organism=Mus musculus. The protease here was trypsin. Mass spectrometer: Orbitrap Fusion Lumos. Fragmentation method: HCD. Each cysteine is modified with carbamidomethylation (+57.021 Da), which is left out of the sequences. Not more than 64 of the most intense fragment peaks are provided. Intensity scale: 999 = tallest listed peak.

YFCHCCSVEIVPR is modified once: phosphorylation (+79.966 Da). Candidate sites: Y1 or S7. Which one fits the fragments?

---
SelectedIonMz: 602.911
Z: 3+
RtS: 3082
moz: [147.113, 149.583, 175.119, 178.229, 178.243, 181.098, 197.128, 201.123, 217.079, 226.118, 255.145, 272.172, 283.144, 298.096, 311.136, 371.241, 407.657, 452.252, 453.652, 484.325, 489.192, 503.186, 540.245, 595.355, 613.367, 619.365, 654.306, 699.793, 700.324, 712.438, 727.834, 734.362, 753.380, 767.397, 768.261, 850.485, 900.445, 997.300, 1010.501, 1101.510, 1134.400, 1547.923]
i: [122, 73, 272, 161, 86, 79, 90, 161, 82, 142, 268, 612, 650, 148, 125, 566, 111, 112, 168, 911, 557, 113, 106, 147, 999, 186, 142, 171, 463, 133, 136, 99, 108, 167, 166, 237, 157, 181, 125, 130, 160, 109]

b2 at 311.136 and b5 at 768.261: consistent with S7, not with Y1. Assigned site S7: YFCHCCS(ph)VEIVPR.

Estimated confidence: 0.99
Peak identities:
613.367	y5
484.325	y4
283.144	a2
272.172	y2
371.241	y3
175.119	y1
255.145	y2-NH3
768.261	b5
298.096	internal CH
595.355	y5-H2O
712.438	y6
1101.510	y9-H3PO4
311.136	b2
197.128	internal VP